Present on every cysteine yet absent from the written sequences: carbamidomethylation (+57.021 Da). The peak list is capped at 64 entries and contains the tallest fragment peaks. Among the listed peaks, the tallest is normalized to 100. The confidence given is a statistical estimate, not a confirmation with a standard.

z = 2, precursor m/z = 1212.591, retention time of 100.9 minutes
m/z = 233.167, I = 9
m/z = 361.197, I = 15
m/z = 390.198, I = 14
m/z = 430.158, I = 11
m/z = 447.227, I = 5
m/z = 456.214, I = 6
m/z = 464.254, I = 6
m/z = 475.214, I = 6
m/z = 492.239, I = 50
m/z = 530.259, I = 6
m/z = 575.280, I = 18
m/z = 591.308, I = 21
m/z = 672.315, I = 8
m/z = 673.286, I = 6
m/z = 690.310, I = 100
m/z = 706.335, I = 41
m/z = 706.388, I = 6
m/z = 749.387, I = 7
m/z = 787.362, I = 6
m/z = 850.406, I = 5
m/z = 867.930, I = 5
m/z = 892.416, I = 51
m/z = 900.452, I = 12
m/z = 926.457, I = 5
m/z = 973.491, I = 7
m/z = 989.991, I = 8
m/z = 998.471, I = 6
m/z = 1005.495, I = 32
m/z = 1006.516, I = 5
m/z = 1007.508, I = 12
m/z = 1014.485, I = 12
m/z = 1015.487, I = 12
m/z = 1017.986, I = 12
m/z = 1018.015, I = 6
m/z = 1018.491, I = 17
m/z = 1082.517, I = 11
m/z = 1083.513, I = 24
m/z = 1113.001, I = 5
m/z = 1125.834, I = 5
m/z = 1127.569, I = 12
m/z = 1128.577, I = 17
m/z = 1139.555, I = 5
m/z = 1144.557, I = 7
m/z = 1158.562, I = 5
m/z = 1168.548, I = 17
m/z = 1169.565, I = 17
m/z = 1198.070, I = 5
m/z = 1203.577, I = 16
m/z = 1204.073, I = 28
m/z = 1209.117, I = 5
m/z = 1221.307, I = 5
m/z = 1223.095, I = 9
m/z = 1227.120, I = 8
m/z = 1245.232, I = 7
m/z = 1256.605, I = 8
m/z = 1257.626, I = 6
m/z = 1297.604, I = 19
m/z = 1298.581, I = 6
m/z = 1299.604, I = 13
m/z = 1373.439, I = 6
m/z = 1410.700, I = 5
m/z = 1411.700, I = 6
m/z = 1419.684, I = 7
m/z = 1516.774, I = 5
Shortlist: {"FLEGQDPLNIEYLWDVMWR": "99%"}
Modifications: none | Theoretical neutral mass: 2423.1620 Da | Share of listed intensity explained: 70% | Precursor neutral mass: 2423.167 Da
Marked peaks: 233.167: a2; 361.197: y2; 390.198: b3; 430.158: internal-EGQD; 447.227: b4; 475.214: y3-NH3; 492.239: y3; 575.280: b5; 591.308: y4; 673.286: b6-NH3; 690.310: b6; 706.335: y5; 787.362: b7; 867.930: y13++; 892.416: y6; 900.452: b8; 1005.495: y7; 1014.485: b9; 1015.487: b9 isotope; 1017.986: y16++; 1018.491: y16++ isotope; 1082.517: y17++; 1127.569: b10; 1168.548: y8; 1203.577: p-H2O++; 1204.073: p-NH3++; 1256.605: b11; 1297.604: y9; 1410.700: y10; 1411.700: y10 isotope; 1419.684: b12

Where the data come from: Taxon: Adineta vaga. Experimental condition: material: whole animal soluble protein extract. The proteins were cleaved with trypsin. Note that the instrument was timsTOF Pro.